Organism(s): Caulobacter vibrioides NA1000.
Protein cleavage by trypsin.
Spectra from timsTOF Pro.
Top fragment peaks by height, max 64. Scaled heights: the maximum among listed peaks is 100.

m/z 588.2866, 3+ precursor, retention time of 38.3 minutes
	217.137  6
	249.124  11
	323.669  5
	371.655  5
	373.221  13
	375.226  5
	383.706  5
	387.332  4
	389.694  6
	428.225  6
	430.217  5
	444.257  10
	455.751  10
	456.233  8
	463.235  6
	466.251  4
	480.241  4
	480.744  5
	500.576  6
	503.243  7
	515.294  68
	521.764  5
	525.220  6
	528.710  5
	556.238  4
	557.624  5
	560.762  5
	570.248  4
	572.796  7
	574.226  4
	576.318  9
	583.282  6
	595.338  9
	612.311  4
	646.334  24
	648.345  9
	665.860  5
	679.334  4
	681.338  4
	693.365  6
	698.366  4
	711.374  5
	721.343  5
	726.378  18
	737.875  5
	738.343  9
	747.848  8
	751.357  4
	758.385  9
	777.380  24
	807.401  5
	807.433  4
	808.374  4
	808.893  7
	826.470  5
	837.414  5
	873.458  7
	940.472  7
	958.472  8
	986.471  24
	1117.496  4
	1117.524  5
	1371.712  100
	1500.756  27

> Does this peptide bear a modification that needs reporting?
None to report.

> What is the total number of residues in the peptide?
Residues: 15.

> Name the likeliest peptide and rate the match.
FEDPRLPMMMAAPTR 0.99

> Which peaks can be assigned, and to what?
373.221 -> y3, 444.257 -> y4, 515.294 -> y5, 646.334 -> y6, 323.669 -> y6 2+, 777.380 -> y7, 503.243 -> y9 2+, 1371.712 -> y12, 758.385 -> b6, 428.225 -> b7 2+, 986.471 -> b8, 1117.524 -> b9, 837.414 -> b7-H2O, 249.124 -> a2, 595.338 -> int(PRLPM), 726.378 -> int(PRLPMM)

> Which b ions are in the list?
b6, b7, b8 and b9.

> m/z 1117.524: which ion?
At m/z 1117.524: b9, corresponding to the first 9 residues (FEDPRLPMM), charge 1+.

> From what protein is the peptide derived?
2OG-Fe(II) oxygenase-related protein (CCNA_02972, A0A0H3CBX2), residues 141 to 155.